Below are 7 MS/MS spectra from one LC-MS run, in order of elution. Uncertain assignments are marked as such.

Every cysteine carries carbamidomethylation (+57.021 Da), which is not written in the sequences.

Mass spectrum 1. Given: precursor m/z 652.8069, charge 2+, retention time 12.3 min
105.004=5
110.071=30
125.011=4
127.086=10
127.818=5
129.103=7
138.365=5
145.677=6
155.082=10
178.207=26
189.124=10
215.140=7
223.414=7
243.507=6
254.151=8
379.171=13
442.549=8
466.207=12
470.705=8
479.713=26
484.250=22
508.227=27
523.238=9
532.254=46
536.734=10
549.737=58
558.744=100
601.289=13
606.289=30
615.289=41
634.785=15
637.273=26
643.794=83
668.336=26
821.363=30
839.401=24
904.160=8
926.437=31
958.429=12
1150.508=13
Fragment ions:
- 189.124: y2 +LG
- 484.250: y5 +HGT
- 668.336: y7 +PS
- 839.401: y9 +GN
- 926.437: y10 +S
- 532.254: y11^2 +H
- 1150.508: y12 +S
- 155.082: b2 +GP
- 379.171: b4 +SH
- 466.207: b5 +S
- 523.238: b6 +G
- 637.273: b7 +N
- 821.363: b9 +PS
- 958.429: b10 +H
- 479.713: b10^2
- 508.227: b11^2 +G
- 558.744: b12^2 +T
- 615.289: b13^2 +L
- 470.705: b10-H2O^2
- 549.737: b12-H2O^2
- 606.289: b13-H2O^2
- 127.086: a2
- 643.794: p-H2O^2
- 215.140: TL internal
- 110.071: Imm-H
Top hit: GPSHSGNPSHGTLG
Posterior probability: 90%
Runners-up: nothing close

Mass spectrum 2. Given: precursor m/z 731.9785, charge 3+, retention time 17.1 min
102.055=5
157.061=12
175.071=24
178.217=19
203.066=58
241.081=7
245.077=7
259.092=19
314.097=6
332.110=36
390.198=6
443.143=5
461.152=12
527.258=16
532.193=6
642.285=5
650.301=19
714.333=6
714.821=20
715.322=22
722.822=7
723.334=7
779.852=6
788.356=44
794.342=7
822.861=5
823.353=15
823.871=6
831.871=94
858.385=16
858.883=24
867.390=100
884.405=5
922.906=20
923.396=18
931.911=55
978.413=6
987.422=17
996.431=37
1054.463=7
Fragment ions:
- 390.198: y3 +NEK
- 527.258: y4 +H
- 642.285: y5 +D
- 650.301: y11^2
- 714.821: y12^2 +E
- 788.356: y13^2 +F
- 831.871: y14^2 +S
- 867.390: y15^2 +A
- 931.911: y16^2 +E
- 996.431: y17^2 +E
- 203.066: b2 +SD
- 332.110: b3 +E
- 461.152: b4 +E
- 532.193: b5 +A
- 822.861: y14-H2O^2
- 823.353: y14-NH3^2
- 858.385: y15-H2O^2
- 858.883: y15-NH3^2
- 922.906: y16-H2O^2
- 923.396: y16-NH3^2
- 987.422: y17-H2O^2
- 314.097: b3-H2O
- 443.143: b4-H2O
- 175.071: a2
- 241.081: EE-H2O internal
- 245.077: DE internal
- 259.092: EE internal
- 102.055: Imm-E
- 715.322: y12^2 iso1
Top hit: SDEEASFESEQANKDHNEK
Posterior probability: 99%
Runners-up: nothing close

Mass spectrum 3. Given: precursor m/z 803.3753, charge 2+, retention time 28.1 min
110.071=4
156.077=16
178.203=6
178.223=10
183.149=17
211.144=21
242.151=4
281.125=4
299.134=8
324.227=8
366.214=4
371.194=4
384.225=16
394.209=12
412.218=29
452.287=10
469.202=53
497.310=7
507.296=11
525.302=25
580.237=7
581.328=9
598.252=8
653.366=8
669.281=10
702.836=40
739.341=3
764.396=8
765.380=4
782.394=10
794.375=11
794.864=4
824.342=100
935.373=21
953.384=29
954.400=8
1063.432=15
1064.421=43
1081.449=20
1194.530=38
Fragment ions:
- 156.077: y1 +H
- 469.202: y4 +PSE
- 598.252: y5 +E
- 824.342: y7 +PE
- 953.384: y8 +E
- 1081.449: y9 +Q
- 1194.530: y10 +I
- 702.836: y12^2 +PI
- 299.134: b4
- 412.218: b5 +I
- 525.302: b6 +I
- 653.366: b7 +Q
- 782.394: b8 +E
- 580.237: y5-H2O
- 935.373: y8-H2O
- 1063.432: y9-H2O
- 1064.421: y9-NH3
- 281.125: b4-H2O
- 394.209: b5-H2O
- 507.296: b6-H2O
- 764.396: b8-H2O
- 765.380: b8-NH3
- 384.225: a5
- 497.310: a6
- 794.375: p-H2O^2
- 794.864: p-NH3^2
- 183.149: PI-CO internal
- 211.144: PI internal
- 242.151: IQ internal
- 324.227: PII internal
- 371.194: IQE internal
- 452.287: PIIQ internal
- 581.328: PIIQE internal
- 669.281: PEEPSE internal
- 110.071: Imm-H
- 954.400: y8 iso1
Top hit: GGSPIIQEPEEPSEH
Posterior probability: 99%
Runners-up: nothing close

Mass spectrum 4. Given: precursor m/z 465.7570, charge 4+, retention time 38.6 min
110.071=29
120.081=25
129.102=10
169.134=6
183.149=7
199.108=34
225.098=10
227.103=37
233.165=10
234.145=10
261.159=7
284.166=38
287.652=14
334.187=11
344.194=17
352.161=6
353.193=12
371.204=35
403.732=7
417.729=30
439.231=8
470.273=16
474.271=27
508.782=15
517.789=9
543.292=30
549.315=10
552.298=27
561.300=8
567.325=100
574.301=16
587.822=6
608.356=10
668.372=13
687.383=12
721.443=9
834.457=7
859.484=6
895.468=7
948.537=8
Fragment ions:
- 234.145: y2 +SK
- 371.204: y3 +H
- 470.273: y4 +V
- 567.325: y5 +P
- 284.166: y5^2
- 668.372: y6 +T
- 227.103: b2 +PE
- 574.301: b5 +PLH
- 287.652: b5^2
- 687.383: b6 +L
- 344.194: b6^2
- 834.457: b7 +F
- 417.729: b7^2
- 474.271: b8^2 +L
- 517.789: b9^2 +S
- 561.300: b10^2 +S
- 129.102: y1-H2O
- 353.193: y3-H2O
- 549.315: y5-H2O
- 895.468: y9-H2O
- 508.782: b9-H2O^2
- 552.298: b10-H2O^2
- 587.822: b11-H2O^2
- 199.108: a2
- 225.098: HS internal
- 233.165: LF-CO internal
- 261.159: LF internal
- 334.187: PVH internal
- 608.356: PLHLF internal
- 721.443: PLHLFL internal
- 110.071: Imm-H
- 120.081: Imm-F
Top hit: PEPLHLFLSSATPVHSK
Posterior probability: 99%
Runners-up: nothing close

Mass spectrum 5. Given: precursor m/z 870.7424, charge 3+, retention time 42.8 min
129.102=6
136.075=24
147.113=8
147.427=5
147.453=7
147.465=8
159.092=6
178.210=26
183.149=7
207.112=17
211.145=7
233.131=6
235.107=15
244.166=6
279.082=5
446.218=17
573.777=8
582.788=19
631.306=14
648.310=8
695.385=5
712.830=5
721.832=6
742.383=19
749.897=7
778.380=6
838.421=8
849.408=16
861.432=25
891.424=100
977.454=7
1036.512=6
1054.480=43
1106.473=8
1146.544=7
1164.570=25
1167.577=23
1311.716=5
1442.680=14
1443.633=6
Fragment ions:
- 147.113: y1 +K
- 631.306: y5
- 891.424: y7 +PY
- 446.218: y7^2
- 1054.480: y8 +Y
- 1167.577: y9 +I
- 235.107: b2 +AY
- 1036.512: b9
- 1164.570: b10 +Q
- 582.788: b10^2
- 648.310: b11^2 +M
- 721.832: b12^2 +M[Oxidation]
- 778.380: b13^2 +I
- 129.102: y1-H2O
- 1146.544: b10-H2O
- 573.777: b10-H2O^2
- 712.830: b12-H2O^2
- 1106.473: b18-NH3^2
- 207.112: a2
- 279.082: MM[Oxidation] internal
- 136.075: Imm-Y
Top hit: AYLTIHSYSQMM[Oxidation]IYPYSYAYK isolated at M+1
Posterior probability: 85%
Runners-up: AYLTIHSYSQM[Oxidation]MIYPYSYAYK isolated at M+1 (5%)

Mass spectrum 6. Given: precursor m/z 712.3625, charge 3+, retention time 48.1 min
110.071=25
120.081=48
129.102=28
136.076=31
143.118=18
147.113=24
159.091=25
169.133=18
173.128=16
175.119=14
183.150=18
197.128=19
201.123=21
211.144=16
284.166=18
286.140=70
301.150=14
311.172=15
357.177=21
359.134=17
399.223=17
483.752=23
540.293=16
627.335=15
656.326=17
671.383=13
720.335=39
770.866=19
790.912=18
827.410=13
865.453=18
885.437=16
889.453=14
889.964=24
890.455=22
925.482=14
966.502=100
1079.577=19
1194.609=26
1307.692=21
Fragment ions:
- 175.119: y1 +R
- 889.453: b10
- 120.081: Imm-F
- 136.076: Imm-Y
- 890.455: b10 iso1
Top hit: EAGIPPGPAVNYAVM[Oxidation]FVDNR isolated at M+2
Posterior probability: 20%
Runners-up: PTPTGTPSTTLTPITTTTM[Oxidation]VT (5%); anything else (75%)

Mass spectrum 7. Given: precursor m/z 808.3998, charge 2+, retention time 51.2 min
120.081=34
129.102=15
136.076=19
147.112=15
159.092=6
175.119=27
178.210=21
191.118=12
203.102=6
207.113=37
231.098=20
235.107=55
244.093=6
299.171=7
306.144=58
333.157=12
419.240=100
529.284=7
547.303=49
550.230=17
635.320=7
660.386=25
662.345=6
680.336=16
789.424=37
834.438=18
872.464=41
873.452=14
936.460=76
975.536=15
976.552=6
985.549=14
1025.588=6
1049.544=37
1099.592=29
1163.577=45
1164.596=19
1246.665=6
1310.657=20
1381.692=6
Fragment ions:
- 175.119: y1 +R
- 419.240: y3 +PF
- 547.303: y4 +Q
- 660.386: y5 +I
- 789.424: y6 +E
- 936.460: y7 +M[Oxidation]
- 1049.544: y8 +I
- 1163.577: y9 +N
- 1310.657: y10 +F
- 1381.692: y11 +A
- 235.107: b2 +SF
- 306.144: b3 +A
- 680.336: b6 +FNI
- 529.284: y4-H2O
- 872.464: y7-CH4SO
- 985.549: y8-CH4SO
- 1099.592: y9-CH4SO
- 1246.665: y10-CH4SO
- 550.230: b5-NH3
- 207.113: a2
- 333.157: AFN internal
- 120.081: Imm-F
- 1164.596: y9 iso1
Top hit: SFAFNIM[Oxidation]EIQPFR
Posterior probability: 99%
Runners-up: nothing close

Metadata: The sample: run type: standard; material: synthetic tryptic peptide pool. Run on Orbitrap Fusion ETD, fragmented with HCD. Source: synthetic peptides.